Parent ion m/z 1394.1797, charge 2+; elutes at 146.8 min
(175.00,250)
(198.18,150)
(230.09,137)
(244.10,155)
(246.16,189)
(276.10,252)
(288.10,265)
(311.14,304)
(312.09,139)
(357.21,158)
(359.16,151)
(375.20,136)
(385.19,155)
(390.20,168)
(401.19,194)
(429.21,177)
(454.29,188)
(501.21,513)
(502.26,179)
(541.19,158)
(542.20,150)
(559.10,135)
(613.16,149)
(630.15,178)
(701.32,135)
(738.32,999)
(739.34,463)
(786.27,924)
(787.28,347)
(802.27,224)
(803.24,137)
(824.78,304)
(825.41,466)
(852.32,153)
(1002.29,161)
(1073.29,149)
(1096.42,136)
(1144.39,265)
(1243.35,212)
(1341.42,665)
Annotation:
  786.27 y7
  501.21 y4
  787.28 y7 13C
  1144.39 y11
  288.10 b2
  276.10 y2
  175.00 y1
  401.19 b3
  630.15 b6
  1002.29 y9
  541.19 b5-H2O
  613.16 b6-NH3
  1073.29 b10-H2O
  701.32 b7
  559.10 b5
Peptide: [Acetyl]-NMITGAAQM[Oxidation]DGAILVVAATDGPMPQTR
Certainty: good
Other contenders: none
Modifications: acetylation on the N-terminus and oxidation on M9
Molecular formula: C116H195N33O40S3
Monoisotopic mass: 2786.3401 Da
Mass error: +1.7 ppm
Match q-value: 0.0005
Neutral mass: 2786.345 Da
Residues the ladder does not order: N1-M2, T4-G5, Q8-V16, T19-D20, G21-M23, P24-Q25

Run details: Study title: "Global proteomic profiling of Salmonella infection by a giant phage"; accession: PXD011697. The sample comes from Salmonella phage SPN3US. Sample conditions: material: cells; medium: M9CA medium with glucose. Peptides were generated by digestion with trypsin. Spectrometer: Orbitrap Fusion Lumos. The fragment scans are low resolution (about ±0.5 m/z).